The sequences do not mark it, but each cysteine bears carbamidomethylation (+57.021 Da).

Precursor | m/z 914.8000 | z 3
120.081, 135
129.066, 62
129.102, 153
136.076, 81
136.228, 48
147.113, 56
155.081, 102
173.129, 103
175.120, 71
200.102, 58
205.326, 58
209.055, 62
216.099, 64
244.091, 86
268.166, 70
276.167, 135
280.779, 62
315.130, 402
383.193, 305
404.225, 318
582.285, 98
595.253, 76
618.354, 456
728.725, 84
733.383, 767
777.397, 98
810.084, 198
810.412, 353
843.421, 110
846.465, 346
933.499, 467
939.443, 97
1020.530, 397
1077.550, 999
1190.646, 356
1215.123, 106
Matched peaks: 175.120 y1+ +R, 276.167 y2+ +T, 404.225 y3+ +Q, 618.354 y5+ +TL, 733.383 y6+ +D, 846.465 y7+ +L, 933.499 y8+ +S, 1020.530 y9+ +S, 1077.550 y10+ +G, 1190.646 y11+ +L, 129.066 b2+ +AG, 200.102 b3+ +A, 315.130 b4+ +D, 582.285 b6+ +PK(ac), 939.443 b9+ +DLE, 244.091 internal GAD, 268.166 internal PK(ac), 383.193 internal DPK(ac)
Assignment: AGADPK(ac)DLEEKVEQLGSSLDTLQTR
How sure: tentative
Alternatives: (ac)-AGADPKDLEEKVEQLGSSLDTLQTR, tentative; AGADPKDLEEK(ac)VEQLGSSLDTLQTR, doubtful
The site of the modification is ambiguous.
Protein: Cyclic nucleotide-gated channel alpha-3 (CNGA3, Q16281)

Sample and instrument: Sampled organism(s): Homo sapiens. Proteins were cut into peptides with trypsin. The fragmentation method was HCD.